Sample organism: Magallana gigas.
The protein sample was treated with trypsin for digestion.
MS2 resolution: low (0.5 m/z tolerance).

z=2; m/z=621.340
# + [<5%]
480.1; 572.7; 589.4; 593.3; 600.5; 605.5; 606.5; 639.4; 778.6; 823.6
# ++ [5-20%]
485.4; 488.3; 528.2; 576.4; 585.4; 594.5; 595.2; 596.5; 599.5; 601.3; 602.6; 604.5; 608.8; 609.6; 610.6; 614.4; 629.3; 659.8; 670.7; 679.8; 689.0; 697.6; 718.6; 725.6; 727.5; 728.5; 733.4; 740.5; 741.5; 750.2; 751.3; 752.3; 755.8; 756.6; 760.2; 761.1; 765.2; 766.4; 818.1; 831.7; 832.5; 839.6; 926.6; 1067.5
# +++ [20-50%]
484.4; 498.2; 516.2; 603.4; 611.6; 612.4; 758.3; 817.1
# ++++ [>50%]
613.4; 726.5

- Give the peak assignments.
  484.4: y(4), 485.4: y(4) M+1, 498.2: b(5)-H2O, 516.2: b(5), 601.3: a(6), 613.4: y(5), 614.4: y(5) M+1, 629.3: b(6), 726.5: y(6), 727.5: y(6) M+1, 740.5: b(7)-H2O, 741.5: b(7)-H2O M+1, 758.3: b(7), 839.6: y(7), 926.6: y(8), 1067.5: b(10)

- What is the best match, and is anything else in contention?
  ADESLIEPLVR, probability 95%

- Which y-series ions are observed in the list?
  y4, y5, y6, y7 and y8.

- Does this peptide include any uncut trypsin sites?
  It has none.